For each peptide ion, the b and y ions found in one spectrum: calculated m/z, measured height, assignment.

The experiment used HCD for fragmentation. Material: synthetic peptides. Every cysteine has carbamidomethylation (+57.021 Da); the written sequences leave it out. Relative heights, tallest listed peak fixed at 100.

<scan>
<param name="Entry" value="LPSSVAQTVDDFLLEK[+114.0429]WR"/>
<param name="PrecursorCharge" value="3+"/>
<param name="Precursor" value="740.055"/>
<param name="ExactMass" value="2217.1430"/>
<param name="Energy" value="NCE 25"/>
<mass_to_charge>175.1190 211.1441 298.1761 361.1983 366.6930 385.2082 423.2350 479.7771 484.2766 553.3113 555.3137 603.3362 610.8248 668.3382 683.3723 717.8724 732.3787 768.3963 784.4199 832.4255 845.4628 867.9441 883.4883 917.4783 929.4833 958.5469 960.9943 998.5153 1004.5104 1022.5229 1053.0367 1105.6152 1113.5422 1220.6422 1260.6107 1335.6692 1373.6947 1434.7375 1486.7788 1615.8214</mass_to_charge>
<h>14 8 4 28 4 2 24 12 10 6 6 39 4 3 14 3 100 5 11 5 92 14 7 3 6 29 5 6 16 2 9 6 45 5 34 13 13 1 1 1</h>
<annotation>"y1" "b2" "b3" "y2" "y4^2" "b4" "y5^2" "y6^2" "b5" "y7^2" "b6" "y3" "y8^2" "y9^2" "b7" "y10^2" "y4" "y11^2" "b8" "y12^2" "y5" "y13^2" "b9" "y14^2" "b16^2" "y6" "y15^2" "b10" "y16^2" "b17^2" "y17^2" "y7" "b11" "y8" "b12" "y9" "b13" "y10" "b14" "b15"</annotation>
</scan>

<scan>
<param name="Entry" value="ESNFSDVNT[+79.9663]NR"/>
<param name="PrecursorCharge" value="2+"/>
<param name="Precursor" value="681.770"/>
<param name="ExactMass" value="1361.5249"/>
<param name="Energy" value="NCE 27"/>
<mass_to_charge>175.1190 217.0819 289.1619 331.1248 478.1932 516.7109 584.2188 683.2872 798.3141 885.3462 1032.4147 1146.4575</mass_to_charge>
<h>7 5 12 18 6 8 18 20 37 100 21 8</h>
<annotation>"y1" "b2" "y2" "b3" "b4" "y8^2" "y4" "y5" "y6" "y7" "y8" "y9"</annotation>
</scan>

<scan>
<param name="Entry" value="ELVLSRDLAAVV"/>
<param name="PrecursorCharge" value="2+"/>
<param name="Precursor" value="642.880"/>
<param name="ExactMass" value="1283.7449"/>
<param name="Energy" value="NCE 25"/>
<mass_to_charge>118.0863 217.1547 243.1339 288.1918 342.2024 359.2289 455.2864 463.7689 499.2875 534.8060 584.3402 698.4196 743.4410 813.4465 830.4730 926.5306 943.5571 997.5677 1042.6255 1068.6047 1167.6732</mass_to_charge>
<h>9 54 22 6 14 3 3 8 48 87 15 1 2 2 8 9 11 19 8 100 10</h>
<annotation>"y1" "y2" "b2" "y3" "b3" "y4" "b4" "b8^2" "b9^2" "b10^2" "b11^2" "b6" "y7" "b7" "y8" "b8" "y9" "b9" "y10" "b10" "b11"</annotation>
</scan>

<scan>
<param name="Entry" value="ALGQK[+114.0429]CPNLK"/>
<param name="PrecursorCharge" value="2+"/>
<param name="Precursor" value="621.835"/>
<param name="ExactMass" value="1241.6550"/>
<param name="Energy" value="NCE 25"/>
<mass_to_charge>147.1128 185.1284 260.1969 437.2342 471.2926 501.2635 529.7742 586.3162 612.3464 631.3232 772.3770 873.4611 983.4727 1058.5411 1096.5568</mass_to_charge>
<h>14 13 5 8 30 11 100 23 9 28 13 37 5 39 12</h>
<annotation>"y1" "b2" "y2" "y6^2" "y4" "y7^2" "y8^2" "y9^2" "b5" "y5" "b6" "y6" "b8" "y8" "b9"</annotation>
</scan>

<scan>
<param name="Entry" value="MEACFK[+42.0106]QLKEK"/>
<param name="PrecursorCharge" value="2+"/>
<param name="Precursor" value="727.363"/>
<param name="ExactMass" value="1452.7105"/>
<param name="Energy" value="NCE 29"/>
<mass_to_charge>147.1128 261.0904 276.1554 332.1275 404.2504 481.7871 492.1581 517.3344 561.8024 597.3210 645.3930 661.8423 809.3320 815.4985 962.5670 1050.4747 1122.5975 1193.6348 1307.6123 1322.6772</mass_to_charge>
<h>26 65 24 29 23 3 9 18 35 100 18 37 3 31 42 6 40 63 9 11</h>
<annotation>"y1" "b2" "y2" "b3" "y3" "y7^2" "b4" "y4" "y8^2" "y9^2" "y5" "y10^2" "b6" "y6" "y7" "b8" "y8" "y9" "b10" "y10"</annotation>
</scan>

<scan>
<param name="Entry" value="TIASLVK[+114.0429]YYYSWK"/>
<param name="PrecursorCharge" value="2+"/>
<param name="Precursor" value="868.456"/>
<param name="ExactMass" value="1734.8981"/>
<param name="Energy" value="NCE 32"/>
<mass_to_charge>147.1128 215.1390 286.1761 333.1921 373.2082 420.2242 583.2875 585.3607 625.8138 746.3508 909.4141 1151.5520 1250.6205 1363.7045 1450.7366 1521.7737</mass_to_charge>
<h>13 88 23 22 18 32 51 9 12 37 63 100 79 28 37 50</h>
<annotation>"y1" "b2" "b3" "y2" "b4" "y3" "y4" "b6" "y8^2" "y5" "y6" "y7" "y8" "y9" "y10" "y11"</annotation>
</scan>